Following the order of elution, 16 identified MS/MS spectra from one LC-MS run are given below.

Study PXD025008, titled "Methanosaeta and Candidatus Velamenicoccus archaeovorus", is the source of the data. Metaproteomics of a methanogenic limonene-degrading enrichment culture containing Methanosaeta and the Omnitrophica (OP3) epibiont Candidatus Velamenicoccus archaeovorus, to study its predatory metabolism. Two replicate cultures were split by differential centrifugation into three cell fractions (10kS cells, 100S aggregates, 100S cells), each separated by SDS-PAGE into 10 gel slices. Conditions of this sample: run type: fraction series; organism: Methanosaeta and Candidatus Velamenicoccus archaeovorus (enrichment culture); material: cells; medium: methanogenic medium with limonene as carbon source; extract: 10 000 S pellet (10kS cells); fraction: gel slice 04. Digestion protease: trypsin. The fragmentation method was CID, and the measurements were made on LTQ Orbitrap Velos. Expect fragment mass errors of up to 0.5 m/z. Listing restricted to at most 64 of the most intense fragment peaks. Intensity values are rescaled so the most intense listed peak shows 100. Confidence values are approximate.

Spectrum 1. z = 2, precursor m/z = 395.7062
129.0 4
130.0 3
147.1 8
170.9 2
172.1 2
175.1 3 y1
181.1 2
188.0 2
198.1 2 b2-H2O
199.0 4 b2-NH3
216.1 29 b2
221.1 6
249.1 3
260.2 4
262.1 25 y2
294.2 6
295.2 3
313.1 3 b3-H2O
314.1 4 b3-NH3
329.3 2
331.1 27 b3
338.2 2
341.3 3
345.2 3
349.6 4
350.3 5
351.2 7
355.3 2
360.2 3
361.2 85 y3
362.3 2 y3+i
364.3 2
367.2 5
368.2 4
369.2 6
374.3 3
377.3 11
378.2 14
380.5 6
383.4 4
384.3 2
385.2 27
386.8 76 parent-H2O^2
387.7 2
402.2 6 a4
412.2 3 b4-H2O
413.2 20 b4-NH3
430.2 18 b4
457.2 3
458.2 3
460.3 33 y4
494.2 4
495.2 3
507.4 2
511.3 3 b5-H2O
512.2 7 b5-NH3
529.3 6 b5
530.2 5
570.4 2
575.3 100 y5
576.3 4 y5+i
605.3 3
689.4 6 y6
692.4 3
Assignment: TNDVVSR
Confidence: high, 99%
Elemental formula: C31H55N11O13
Calculated monoisotopic mass: 789.3981 Da
Matched intensity: 71%

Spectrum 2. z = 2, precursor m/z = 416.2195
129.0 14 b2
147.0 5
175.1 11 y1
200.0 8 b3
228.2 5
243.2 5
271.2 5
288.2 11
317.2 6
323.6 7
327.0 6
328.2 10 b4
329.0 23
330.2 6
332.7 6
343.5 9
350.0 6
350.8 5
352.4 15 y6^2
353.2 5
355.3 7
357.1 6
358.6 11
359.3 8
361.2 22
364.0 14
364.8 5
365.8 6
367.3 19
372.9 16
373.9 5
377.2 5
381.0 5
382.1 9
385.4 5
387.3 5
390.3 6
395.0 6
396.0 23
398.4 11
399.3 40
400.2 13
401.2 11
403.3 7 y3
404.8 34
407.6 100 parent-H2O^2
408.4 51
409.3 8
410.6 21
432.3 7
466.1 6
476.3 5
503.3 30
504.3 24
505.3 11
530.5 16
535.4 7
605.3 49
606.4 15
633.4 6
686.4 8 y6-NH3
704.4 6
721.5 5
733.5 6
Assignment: GAAQTIDR
Confidence: fairly high, 95%
Elemental formula: C33H58N12O13
Calculated monoisotopic mass: 830.4246 Da
Matched intensity: 20%

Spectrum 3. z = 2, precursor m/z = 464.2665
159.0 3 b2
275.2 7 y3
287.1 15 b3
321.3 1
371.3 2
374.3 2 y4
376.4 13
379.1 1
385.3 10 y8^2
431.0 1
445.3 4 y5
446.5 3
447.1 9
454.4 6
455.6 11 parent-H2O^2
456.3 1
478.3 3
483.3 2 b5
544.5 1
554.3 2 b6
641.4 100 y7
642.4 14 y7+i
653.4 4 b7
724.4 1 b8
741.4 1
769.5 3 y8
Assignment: TGQPVAVAGK
Confidence: high, 99%
Elemental formula: C40H70N12O13
Calculated monoisotopic mass: 926.5185 Da
Matched intensity: 81%

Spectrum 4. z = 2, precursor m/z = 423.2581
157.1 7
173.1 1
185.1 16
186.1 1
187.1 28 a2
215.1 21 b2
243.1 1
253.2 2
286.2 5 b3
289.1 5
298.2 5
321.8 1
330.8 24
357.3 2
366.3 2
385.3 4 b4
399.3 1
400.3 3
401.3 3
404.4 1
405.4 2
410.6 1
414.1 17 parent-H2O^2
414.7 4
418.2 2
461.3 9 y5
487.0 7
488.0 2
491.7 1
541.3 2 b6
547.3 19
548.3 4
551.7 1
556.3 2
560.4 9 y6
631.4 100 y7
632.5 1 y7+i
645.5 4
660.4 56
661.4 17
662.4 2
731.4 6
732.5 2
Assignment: TIAVGVSAK
Confidence: high, 99%
Elemental formula: C37H68N10O12
Calculated monoisotopic mass: 844.5018 Da
Matched intensity: 49%

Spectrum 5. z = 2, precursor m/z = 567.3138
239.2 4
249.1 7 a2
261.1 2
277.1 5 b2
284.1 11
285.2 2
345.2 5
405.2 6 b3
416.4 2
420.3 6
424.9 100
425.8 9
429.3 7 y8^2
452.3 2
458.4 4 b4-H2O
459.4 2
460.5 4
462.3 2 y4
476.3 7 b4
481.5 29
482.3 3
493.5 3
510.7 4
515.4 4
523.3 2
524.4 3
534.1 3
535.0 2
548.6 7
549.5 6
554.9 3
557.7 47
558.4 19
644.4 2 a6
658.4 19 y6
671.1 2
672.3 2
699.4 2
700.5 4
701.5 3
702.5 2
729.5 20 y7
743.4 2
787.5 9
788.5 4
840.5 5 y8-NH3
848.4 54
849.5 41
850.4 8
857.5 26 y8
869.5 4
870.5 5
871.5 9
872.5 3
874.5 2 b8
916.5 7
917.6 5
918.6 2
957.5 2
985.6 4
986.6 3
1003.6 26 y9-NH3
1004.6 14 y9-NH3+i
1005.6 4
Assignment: LYQAPVSDLK
Confidence: high, 99%
Elemental formula: C52H84N12O16
Calculated monoisotopic mass: 1132.6128 Da
Matched intensity: 25%

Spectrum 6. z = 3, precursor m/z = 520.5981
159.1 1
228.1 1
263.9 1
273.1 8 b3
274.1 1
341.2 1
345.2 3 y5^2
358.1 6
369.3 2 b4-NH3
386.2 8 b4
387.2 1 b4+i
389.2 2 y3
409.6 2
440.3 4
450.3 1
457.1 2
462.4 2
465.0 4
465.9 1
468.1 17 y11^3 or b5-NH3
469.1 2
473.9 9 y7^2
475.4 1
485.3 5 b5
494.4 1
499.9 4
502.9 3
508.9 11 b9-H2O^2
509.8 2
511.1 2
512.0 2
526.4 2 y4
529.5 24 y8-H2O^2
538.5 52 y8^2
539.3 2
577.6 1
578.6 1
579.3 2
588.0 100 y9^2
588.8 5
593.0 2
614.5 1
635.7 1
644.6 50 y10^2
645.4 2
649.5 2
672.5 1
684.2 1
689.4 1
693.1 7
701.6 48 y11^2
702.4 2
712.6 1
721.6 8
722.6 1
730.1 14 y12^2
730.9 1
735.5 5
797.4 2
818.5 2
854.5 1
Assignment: TGNLVEQEYHLTR
Confidence: high, 99%
Elemental formula: C67H106N20O23
Calculated monoisotopic mass: 1558.7740 Da
Matched intensity: 78%

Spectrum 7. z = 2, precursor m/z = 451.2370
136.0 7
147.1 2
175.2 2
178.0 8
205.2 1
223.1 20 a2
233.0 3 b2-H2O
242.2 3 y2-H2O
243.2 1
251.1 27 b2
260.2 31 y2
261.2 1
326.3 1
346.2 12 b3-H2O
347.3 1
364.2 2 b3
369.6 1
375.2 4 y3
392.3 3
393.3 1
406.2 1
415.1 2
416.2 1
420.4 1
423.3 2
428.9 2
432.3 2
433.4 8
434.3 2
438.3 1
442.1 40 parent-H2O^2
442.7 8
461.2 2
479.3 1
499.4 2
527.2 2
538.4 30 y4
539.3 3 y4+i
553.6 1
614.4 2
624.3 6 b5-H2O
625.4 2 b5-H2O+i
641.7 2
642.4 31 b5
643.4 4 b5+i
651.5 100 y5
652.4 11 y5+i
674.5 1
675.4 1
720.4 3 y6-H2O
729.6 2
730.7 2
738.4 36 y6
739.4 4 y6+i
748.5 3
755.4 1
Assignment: YSLYDLK
Confidence: high, 99%
Elemental formula: C43H64N8O13
Calculated monoisotopic mass: 900.4593 Da
Matched intensity: 82%

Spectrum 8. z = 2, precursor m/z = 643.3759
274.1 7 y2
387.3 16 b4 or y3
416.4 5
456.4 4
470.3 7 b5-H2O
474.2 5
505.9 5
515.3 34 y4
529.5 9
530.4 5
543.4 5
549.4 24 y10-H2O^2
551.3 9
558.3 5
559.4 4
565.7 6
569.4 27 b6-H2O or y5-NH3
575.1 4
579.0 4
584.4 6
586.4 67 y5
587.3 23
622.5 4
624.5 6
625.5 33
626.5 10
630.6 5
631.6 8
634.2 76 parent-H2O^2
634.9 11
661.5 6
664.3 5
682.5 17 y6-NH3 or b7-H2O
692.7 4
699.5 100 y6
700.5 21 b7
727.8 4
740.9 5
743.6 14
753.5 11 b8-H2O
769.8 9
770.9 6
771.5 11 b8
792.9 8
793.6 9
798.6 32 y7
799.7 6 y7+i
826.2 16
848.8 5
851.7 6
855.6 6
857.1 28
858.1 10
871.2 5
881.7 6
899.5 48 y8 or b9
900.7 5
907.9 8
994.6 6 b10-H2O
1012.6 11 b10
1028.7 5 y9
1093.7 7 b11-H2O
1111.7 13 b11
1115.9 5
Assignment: IGSETVLAQIVR
Confidence: high, 99%
Elemental formula: C56H100N16O18
Calculated monoisotopic mass: 1284.7402 Da
Matched intensity: 61%

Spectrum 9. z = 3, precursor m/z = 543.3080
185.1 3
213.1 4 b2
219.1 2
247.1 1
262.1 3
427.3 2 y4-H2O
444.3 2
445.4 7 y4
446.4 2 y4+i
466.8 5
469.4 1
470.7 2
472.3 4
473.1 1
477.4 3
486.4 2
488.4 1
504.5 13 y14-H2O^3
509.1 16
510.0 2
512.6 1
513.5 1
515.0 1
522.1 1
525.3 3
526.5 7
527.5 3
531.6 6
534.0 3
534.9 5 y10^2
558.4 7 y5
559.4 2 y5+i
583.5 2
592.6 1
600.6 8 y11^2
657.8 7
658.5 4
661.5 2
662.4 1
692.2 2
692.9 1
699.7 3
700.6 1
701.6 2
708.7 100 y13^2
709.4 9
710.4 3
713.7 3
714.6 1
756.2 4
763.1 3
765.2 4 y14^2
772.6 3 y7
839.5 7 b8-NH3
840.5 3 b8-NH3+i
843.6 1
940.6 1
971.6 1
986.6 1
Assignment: VLTDMKPADVIAQVK
Confidence: high, 99%
Elemental formula: C72H126N18O22S
Calculated monoisotopic mass: 1626.9015 Da
Matched intensity: 56%

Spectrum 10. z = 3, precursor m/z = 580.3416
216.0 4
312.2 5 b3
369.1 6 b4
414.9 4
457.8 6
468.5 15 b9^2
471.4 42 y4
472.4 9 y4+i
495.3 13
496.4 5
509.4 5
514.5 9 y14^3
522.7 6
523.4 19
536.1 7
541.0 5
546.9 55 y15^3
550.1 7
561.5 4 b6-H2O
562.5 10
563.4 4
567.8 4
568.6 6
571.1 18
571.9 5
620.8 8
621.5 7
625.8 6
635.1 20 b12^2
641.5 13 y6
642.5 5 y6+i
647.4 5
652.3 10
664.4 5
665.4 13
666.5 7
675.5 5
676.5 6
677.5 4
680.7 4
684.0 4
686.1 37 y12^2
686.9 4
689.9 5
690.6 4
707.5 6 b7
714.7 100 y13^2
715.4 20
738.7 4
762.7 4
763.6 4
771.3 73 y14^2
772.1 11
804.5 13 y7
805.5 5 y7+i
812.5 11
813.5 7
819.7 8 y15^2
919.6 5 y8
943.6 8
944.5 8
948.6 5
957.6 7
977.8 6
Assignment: TPIGPLKLDYGIPLNK
Confidence: high, 99%
Elemental formula: C82H135N19O22
Calculated monoisotopic mass: 1738.0029 Da
Matched intensity: 58%

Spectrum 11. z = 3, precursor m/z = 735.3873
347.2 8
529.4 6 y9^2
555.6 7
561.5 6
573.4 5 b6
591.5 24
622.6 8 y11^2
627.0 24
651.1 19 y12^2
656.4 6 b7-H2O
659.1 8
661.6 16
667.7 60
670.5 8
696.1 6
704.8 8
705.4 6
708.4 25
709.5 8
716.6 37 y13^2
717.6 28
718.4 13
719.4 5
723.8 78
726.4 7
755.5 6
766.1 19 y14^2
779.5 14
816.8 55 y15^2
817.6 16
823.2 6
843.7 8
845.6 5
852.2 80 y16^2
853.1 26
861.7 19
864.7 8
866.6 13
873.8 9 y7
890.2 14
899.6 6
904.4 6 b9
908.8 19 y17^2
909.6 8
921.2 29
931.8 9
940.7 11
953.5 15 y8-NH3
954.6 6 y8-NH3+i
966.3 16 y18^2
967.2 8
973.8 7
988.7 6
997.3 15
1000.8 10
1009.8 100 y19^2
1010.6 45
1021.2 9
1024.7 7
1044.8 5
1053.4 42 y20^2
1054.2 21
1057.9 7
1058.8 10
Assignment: VSSDLATVMGSVSPIQEIKDK
Confidence: high, 99%
Elemental formula: C94H162N24O34S
Calculated monoisotopic mass: 2203.1406 Da
Matched intensity: 39%

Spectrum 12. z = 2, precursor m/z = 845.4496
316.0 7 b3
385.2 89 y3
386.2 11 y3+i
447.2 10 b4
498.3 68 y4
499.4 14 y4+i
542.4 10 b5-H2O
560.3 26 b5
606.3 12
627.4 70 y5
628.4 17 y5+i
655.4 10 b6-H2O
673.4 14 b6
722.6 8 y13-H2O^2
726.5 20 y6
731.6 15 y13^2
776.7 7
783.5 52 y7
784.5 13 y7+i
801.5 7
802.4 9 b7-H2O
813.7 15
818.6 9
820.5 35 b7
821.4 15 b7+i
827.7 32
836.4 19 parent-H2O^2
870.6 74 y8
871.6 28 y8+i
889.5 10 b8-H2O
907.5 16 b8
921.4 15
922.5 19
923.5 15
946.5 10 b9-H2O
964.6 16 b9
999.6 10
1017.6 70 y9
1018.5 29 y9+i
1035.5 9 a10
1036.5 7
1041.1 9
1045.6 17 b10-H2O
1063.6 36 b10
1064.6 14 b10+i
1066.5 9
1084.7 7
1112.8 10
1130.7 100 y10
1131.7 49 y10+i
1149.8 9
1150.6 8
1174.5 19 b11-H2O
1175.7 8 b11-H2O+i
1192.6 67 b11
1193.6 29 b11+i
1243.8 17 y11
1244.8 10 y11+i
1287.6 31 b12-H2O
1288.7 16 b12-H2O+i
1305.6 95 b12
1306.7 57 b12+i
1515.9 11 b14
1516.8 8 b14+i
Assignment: LDSMILM[Oxidation]SGVELPIR
Confidence: high, 99%
Elemental formula: C73H128N18O23S2
Calculated monoisotopic mass: 1688.8841 Da
Matched intensity: 87%

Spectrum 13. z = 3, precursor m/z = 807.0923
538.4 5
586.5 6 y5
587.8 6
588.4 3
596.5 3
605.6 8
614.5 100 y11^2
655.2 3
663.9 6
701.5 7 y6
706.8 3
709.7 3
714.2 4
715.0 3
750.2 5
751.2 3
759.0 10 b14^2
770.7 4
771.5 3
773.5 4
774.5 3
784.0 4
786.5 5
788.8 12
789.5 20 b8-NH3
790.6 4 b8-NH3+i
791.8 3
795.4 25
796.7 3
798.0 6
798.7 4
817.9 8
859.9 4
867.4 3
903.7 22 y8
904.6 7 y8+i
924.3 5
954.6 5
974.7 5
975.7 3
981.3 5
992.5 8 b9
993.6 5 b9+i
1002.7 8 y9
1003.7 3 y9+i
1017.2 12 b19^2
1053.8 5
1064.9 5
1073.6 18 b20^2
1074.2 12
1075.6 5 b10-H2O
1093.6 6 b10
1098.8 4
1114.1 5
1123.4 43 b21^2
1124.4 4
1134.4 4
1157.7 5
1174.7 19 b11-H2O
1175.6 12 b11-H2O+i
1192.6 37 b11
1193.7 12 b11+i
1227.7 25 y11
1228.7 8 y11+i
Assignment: VANTGSYLWTVPQVTTDQALVR
Confidence: fairly high, 90%
Elemental formula: C108H171N29O34
Calculated monoisotopic mass: 2418.2543 Da
Matched intensity: 65%

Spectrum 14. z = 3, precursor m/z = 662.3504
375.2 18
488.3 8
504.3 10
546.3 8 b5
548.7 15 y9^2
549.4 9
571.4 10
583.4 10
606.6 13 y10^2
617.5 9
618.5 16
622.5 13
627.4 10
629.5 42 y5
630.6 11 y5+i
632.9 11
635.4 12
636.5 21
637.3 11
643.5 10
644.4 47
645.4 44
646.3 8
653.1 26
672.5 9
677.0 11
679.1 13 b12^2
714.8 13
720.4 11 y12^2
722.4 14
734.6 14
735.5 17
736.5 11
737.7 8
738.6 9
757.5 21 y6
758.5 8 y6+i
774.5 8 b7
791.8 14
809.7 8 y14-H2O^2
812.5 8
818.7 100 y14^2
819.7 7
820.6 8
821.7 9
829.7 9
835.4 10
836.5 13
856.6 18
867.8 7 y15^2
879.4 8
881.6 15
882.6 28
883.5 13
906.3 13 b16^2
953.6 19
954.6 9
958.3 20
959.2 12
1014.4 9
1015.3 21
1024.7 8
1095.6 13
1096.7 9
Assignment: SYVPVIDDPEIQPIMLR
Confidence: fairly high, 90%
Elemental formula: C90H145N21O27S
Calculated monoisotopic mass: 1984.0339 Da
Matched intensity: 29%

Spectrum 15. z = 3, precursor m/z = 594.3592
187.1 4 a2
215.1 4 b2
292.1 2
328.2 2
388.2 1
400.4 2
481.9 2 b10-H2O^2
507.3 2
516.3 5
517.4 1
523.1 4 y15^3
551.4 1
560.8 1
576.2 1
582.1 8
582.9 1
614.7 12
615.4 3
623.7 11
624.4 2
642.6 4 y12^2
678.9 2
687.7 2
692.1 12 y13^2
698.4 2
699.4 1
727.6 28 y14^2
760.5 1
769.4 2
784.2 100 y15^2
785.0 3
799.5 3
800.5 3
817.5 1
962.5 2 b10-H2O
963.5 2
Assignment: TLLAVNLAIALAQEGKR
Confidence: fairly high, 90%
Elemental formula: C79H141N23O23
Calculated monoisotopic mass: 1780.0571 Da
Matched intensity: 67%

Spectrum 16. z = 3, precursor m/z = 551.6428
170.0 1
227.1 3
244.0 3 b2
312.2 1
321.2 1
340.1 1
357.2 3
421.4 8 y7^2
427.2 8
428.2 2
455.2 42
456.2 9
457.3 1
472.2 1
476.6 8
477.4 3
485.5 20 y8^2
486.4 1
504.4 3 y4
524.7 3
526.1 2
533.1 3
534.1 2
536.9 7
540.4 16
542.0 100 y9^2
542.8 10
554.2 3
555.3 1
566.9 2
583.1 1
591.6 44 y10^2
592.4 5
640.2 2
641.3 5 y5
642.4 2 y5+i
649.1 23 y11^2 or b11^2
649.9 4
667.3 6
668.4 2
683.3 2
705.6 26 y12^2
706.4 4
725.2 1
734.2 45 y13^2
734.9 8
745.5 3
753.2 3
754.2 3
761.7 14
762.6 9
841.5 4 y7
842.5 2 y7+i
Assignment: WGLDVLQSLHFPLK
Confidence: high, 99%
Elemental formula: C80H121N19O19
Calculated monoisotopic mass: 1651.9086 Da
Matched intensity: 59%